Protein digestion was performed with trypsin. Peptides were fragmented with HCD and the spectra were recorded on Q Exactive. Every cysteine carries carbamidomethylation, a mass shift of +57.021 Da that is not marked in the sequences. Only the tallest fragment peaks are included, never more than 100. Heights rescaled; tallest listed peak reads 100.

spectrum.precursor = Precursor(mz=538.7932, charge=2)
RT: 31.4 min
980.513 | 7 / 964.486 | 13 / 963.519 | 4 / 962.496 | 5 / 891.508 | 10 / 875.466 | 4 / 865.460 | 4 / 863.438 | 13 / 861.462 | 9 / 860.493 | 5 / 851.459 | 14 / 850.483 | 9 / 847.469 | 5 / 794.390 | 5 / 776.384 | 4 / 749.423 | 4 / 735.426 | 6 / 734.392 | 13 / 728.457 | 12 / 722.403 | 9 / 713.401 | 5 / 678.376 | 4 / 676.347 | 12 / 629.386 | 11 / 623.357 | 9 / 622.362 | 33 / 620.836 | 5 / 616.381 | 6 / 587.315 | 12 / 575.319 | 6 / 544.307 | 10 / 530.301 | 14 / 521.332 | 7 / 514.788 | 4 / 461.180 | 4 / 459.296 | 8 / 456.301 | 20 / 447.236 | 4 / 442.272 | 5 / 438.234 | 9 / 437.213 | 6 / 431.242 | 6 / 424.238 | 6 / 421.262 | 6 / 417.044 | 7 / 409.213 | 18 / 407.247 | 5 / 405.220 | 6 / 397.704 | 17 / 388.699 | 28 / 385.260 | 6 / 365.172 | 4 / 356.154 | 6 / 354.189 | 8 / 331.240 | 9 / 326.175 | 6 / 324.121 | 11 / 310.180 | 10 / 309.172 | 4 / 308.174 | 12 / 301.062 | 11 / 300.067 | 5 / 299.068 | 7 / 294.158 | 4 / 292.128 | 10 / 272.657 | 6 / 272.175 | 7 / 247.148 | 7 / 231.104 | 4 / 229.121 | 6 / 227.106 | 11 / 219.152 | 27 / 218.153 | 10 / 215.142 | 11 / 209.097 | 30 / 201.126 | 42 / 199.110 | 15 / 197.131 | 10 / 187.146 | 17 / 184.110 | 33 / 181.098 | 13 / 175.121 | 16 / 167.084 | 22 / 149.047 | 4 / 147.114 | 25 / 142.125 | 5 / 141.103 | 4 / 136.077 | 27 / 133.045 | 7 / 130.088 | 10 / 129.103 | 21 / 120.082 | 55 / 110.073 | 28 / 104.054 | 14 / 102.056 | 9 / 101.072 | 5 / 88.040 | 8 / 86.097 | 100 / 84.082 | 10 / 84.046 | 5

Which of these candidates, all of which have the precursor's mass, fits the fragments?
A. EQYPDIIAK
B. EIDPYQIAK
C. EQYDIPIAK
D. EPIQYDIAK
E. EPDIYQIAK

E
Matched b and y ions by option: 3 for A, 5 for B, 3 for C, 5 for D and 7 for E.

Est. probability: 99%
Explained peaks:
  84.046 imm E-H2O
  84.082 imm K-NH3
  86.097 imm L/I
  88.040 imm D
  101.072 imm Q
  102.056 a1
  129.103 y1-H2O
  130.088 y1-NH3
  136.077 imm Y
  147.114 y1
  199.110 a2
  201.126 y2-NH3
  209.097 b2-H2O
  218.153 y2
  227.106 b2
  324.121 b3-H2O
  326.175 PDI internal
  331.240 y3
  405.220 IYQ internal
  437.213 b4-H2O
  442.272 y4-NH3
  459.296 y4
  622.362 y5
  850.483 y7